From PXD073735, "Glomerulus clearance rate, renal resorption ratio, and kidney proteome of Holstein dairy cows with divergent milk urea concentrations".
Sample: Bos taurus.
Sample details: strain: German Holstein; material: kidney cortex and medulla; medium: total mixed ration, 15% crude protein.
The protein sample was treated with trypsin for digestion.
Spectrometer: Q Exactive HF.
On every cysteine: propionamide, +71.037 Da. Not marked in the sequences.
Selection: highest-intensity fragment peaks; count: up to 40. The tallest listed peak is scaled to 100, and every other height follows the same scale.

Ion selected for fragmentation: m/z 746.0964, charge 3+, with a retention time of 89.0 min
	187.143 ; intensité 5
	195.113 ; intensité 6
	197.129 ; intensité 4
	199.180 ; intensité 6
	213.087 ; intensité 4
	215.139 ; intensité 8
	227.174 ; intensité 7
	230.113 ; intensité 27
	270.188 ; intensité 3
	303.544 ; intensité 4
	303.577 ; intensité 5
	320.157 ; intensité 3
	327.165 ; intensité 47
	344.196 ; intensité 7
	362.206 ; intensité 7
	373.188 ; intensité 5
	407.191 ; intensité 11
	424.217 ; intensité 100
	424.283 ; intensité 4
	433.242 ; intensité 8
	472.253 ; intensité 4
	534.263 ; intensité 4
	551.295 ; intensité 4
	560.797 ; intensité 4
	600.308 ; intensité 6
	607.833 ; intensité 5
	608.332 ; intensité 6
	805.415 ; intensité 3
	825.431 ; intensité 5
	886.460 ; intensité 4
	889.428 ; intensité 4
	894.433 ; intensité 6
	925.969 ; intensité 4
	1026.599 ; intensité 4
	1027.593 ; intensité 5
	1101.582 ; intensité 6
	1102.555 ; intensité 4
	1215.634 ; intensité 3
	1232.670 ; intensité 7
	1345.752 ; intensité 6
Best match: LTFAPFQVQSLLLLLQPPPN
Certainty: good
Lower-ranked matches: none
Mass error: +0.3 ppm | Matched intensity: 81% | Backbone bonds with an ion: 9 of 19 | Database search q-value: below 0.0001 | From protein: alpha-mannosidase (MAN2C1, F1MWT0) | Taxon: Bos taurus | Neutral mass: 2235.267 Da
Marked peaks:
	187.143 ; intensité 5 a2
	195.113 ; intensité 6 int PP
	197.129 ; intensité 4 b2-18
	199.180 ; intensité 6 int LL-28
	213.087 ; intensité 4 y2-17
	215.139 ; intensité 8 b2
	227.174 ; intensité 7 int LL
	230.113 ; intensité 27 y2
	270.188 ; intensité 3 unknown
	303.544 ; intensité 4 unknown
	303.577 ; intensité 5 unknown
	320.157 ; intensité 3 int TFA
	327.165 ; intensité 47 y3
	344.196 ; intensité 7 b3-18
	362.206 ; intensité 7 b3
	373.188 ; intensité 5 int PFQ
	407.191 ; intensité 11 y4-17
	424.217 ; intensité 100 y4
	424.283 ; intensité 4 unknown
	433.242 ; intensité 8 b4
	472.253 ; intensité 4 int PFQV
	534.263 ; intensité 4 unknown
	551.295 ; intensité 4 unknown
	560.797 ; intensité 4 unknown
	600.308 ; intensité 6 int PFQVQ
	607.833 ; intensité 5 unknown
	608.332 ; intensité 6 unknown
	805.415 ; intensité 3 b7
	825.431 ; intensité 5 unknown
	886.460 ; intensité 4 unknown
	889.428 ; intensité 4 unknown
	894.433 ; intensité 6 unknown
	925.969 ; intensité 4 unknown
	1026.599 ; intensité 4 unknown
	1027.593 ; intensité 5 unknown
	1101.582 ; intensité 6 b10-18
	1102.555 ; intensité 4 b10-17
	1215.634 ; intensité 3 b11-17
	1232.670 ; intensité 7 b11
	1345.752 ; intensité 6 b12